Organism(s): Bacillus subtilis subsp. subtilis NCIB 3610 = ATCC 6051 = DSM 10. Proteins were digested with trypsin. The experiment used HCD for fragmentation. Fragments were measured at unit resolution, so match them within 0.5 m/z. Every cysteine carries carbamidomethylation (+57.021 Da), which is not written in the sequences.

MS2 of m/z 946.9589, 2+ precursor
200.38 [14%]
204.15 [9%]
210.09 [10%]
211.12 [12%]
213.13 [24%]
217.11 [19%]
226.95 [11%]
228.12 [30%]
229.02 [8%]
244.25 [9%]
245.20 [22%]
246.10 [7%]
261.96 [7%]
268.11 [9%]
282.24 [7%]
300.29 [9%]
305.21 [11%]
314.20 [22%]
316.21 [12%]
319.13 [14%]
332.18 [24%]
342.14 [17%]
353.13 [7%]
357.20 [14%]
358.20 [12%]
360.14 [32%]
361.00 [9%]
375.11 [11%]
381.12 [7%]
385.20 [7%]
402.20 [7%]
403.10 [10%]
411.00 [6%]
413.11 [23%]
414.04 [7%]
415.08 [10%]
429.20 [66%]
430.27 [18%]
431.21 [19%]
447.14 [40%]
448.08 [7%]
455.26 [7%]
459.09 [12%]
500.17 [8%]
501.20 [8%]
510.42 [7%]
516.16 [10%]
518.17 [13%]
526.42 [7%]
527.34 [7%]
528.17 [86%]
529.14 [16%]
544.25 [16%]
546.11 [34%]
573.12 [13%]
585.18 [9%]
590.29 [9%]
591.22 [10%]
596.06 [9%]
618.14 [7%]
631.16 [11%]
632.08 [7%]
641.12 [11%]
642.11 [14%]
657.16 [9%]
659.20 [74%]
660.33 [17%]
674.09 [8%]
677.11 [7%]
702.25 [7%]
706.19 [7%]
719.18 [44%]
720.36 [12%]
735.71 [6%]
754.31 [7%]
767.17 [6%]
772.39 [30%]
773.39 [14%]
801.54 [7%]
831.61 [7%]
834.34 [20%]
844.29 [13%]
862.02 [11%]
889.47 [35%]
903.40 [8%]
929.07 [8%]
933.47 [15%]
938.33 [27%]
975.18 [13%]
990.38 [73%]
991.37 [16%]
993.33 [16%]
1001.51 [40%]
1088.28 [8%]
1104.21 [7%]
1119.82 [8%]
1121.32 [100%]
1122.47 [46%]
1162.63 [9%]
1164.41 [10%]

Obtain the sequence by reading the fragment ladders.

The neutral mass is 1891.903 Da for the 2+ precursor at m/z 946.9589.

With water plus a proton (19.018) as the starting point, the y ladder from the C-terminus reads:
y2 261.96: +242.94 = maybe D + K/Q, or E + N, or G + W, or R + S; order not shown
y3 319.13: +57.17 = G
y5 590.29: +271.16 = maybe D + R; order not shown
y6 719.18: +128.89 = E
y7 834.34: +115.16 = D
y8 933.47: +99.13 = V
y9 990.38: +56.91 = G
y10 1121.32: +130.94 = M
Gap between the last y ion and the whole peptide (MH+): 771.59 = an unresolved gap

Reading the b ions from the N-terminus, with a proton (1.007) as the start:
b2 213.13: +212.12 = maybe D + P, or L/I + V; order not shown
b3 360.14: +147.01 = F
b4 447.14: +87.00 = S
b5 546.11: +98.97 = V
b6 659.20: +113.09 = L/I
b7 772.39: +113.19 = L/I
b8 903.40: +131.01 = M

Putting the steps together: [212.12 Da]FSVLLMGVDE[271.16 Da]G[242.94 Da]. This is not a full sequence. Leu and Ile weigh the same, so both are written L.

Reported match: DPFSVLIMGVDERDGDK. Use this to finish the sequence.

212.12: DP, 212.080 by calculation
271.16: RD, 271.128 by calculation
242.94: DK, 243.122 by calculation
The peptide's calculated mass is 1891.899 Da.

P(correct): 99%
Annotation:
| m/z | ion |
|---|---|
| 261.96 | y2 |
| 319.13 | y3 |
| 590.29 | y5 |
| 719.18 | y6 |
| 834.34 | y7 |
| 933.47 | y8 |
| 990.38 | y9 |
| 1121.32 | y10 |
| 889.47 | y16++ |
| 213.13 | b2 |
| 360.14 | b3 |
| 447.14 | b4 |
| 546.11 | b5 |
| 659.20 | b6 |
| 772.39 | b7 |
| 903.40 | b8 |
| 573.12 | y5-NH3 |
| 702.25 | y6-NH3 |
| 342.14 | b3-H2O |
| 429.20 | b4-H2O |
| 528.17 | b5-H2O |
| 754.31 | b7-H2O |
| 332.18 | a3 |
| 518.17 | a5 |
| 361.00 | b3 M+1 |
| 430.27 | b4-H2O M+1 |
| 448.08 | b4 M+1 |
| 529.14 | b5-H2O M+1 |
| 660.33 | b6 M+1 |
| 720.36 | y6 M+1 |
| 773.39 | b7 M+1 |
| 991.37 | y9 M+1 |
| 1122.47 | y10 M+1 |